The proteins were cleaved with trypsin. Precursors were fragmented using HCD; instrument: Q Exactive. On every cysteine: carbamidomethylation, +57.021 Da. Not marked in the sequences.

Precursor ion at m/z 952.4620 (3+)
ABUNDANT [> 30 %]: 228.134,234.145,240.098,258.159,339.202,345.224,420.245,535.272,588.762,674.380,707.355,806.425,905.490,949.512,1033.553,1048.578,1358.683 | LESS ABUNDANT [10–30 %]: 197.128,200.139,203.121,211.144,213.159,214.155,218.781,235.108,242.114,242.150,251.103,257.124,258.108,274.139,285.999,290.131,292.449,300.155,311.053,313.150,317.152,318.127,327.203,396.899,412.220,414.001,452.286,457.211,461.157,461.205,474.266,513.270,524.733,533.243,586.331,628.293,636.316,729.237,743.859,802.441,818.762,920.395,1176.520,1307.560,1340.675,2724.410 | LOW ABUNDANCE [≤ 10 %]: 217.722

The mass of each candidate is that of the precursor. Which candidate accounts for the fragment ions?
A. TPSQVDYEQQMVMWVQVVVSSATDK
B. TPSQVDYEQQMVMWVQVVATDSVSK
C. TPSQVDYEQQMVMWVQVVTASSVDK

It's B: TPSQVDYEQQMVMWVQVVATDSVSK.

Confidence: very strong
Marked peaks: y2 at 234.145, y4 at 420.245, y5 at 535.272, y6 at 636.316, y7 at 707.355, y8 at 806.425, y9 at 905.490, y10 at 1033.553, b5 at 513.270, b6 at 628.293, b8 at 920.395, b10 at 1176.520, b11 at 1307.560, SVS internal at 274.139, PSQ internal at 313.150, VQV internal at 327.203, PSQV internal at 412.220